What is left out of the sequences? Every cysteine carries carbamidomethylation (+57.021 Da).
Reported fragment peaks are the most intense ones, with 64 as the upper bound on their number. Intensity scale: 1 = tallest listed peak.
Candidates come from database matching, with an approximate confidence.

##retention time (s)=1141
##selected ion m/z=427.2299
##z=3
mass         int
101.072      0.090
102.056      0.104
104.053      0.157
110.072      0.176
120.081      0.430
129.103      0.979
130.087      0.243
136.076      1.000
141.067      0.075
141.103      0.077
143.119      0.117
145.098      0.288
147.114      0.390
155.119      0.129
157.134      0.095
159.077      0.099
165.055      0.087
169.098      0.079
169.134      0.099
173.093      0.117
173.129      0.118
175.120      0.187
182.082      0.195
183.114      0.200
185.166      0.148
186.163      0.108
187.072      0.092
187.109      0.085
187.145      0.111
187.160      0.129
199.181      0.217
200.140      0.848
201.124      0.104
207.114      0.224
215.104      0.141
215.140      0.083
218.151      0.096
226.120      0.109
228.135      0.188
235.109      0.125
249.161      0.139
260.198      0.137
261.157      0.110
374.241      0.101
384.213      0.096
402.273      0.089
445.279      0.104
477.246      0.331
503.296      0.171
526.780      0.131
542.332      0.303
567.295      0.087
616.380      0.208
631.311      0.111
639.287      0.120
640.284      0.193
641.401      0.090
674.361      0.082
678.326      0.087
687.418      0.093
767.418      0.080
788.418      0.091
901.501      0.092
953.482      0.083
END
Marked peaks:
  147.114 y1
  261.157 y2
  374.241 y3
  445.279 y4
  767.418 y7
  384.213 y7^2
  953.482 y9
  477.246 y9^2
  526.780 y10^2
  228.135 b2
  567.295 b11^2
  129.103 y1-H2O
  130.087 y1-NH3
  200.140 a2
  102.056 imm(E)
  110.072 imm(H)
Assignment: NLVGEANHALNK [0.99]
Mods: none
Monoisotopic mass: 1278.6680 Da
Error: -0.1 ppm
Backbone bonds with an ion: 7 of 11
Observed mass: 1278.668 Da

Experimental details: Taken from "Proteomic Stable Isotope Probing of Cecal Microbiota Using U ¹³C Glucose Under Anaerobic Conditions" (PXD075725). Sample conditions: organism: mouse cecal microbiota; treatment: 100% U-13C glucose labelling; medium: deoxygenated M9 medium with 0.3 g/L sodium thioglycolate; setting: anaerobic incubation. The protein sample was treated with trypsin for digestion. The spectra come from Orbitrap Fusion Lumos, and fragmentation was by HCD.